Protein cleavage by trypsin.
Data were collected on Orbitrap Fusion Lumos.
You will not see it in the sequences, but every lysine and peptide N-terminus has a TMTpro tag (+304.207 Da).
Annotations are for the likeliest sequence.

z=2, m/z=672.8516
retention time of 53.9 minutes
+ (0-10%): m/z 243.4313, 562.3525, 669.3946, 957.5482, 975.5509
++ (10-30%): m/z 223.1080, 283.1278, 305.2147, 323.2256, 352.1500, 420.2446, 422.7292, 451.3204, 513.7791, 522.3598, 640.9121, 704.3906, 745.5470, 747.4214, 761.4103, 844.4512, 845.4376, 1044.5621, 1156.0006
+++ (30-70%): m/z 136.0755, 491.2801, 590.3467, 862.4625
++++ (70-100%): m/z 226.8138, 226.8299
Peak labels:
| m/z | ion |
|---|---|
| 283.1278 | y2 |
| 420.2446 | b1 |
| 491.2801 | b2 |
| 590.3467 | b3 |
| 704.3906 | b4 |
| 761.4103 | b5 |
| 862.4625 | b6 |
| 975.5509 | b7 |
| 352.1500 | y3-H2O |
| 844.4512 | b6-H2O |
| 845.4376 | b6-NH3 |
| 957.5482 | b7-H2O |
| 1044.5621 | b8-H2O |
| 562.3525 | a3 |
| 136.0755 | imm. Y |
| 305.2147 | cleaved tag |
Match: DAVNGTISYT (near certain)
Chemical formula: C52[13C]7H94N12[15N]2O21 | Calculated monoisotopic mass: 1343.6894 Da | Precursor mass error: -0.5 ppm | Share of listed intensity explained: 47% | Backbone bonds with an ion: 8 of 9 | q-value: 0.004 | Measured neutral mass: 1343.689 Da | Cleavage: one end was not made by the enzyme | Order not fixed by the main ion series: Y9-T10